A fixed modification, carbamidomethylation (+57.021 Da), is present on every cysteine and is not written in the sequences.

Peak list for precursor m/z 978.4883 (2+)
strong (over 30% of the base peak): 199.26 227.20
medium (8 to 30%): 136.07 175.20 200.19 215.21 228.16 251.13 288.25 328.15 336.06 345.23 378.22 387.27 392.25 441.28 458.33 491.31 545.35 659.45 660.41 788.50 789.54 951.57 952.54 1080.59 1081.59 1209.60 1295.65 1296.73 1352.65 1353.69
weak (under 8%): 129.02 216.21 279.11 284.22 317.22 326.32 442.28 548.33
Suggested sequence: LIVDYGSQEYENSAVLR
ID confidence: 99%
Calculated mass: 1954.9636 Da; Error: -0.8 ppm; Share of listed intensity explained: 60%; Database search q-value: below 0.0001; Measured neutral mass: 1954.962 Da
Peaks accounted for: immonium Y 136.07, y1 175.20, a2 199.26, b2 227.20, y2 288.25, b3 326.32, y3 387.27, b4 441.28, b4 isotope 442.28, y4 458.33, y5 545.35, y6 659.45, y7 788.50, y8 951.57, y9 1080.59, y11 1295.65, y12 1352.65

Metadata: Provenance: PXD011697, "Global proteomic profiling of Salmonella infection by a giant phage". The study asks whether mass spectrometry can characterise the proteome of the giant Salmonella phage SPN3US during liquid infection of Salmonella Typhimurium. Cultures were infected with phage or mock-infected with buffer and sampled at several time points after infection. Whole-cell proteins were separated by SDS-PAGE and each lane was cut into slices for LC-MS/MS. Proteolysis was carried out with trypsin. Acquired on Orbitrap Fusion Lumos. Fragment masses are of low resolution, good to about 0.5 m/z.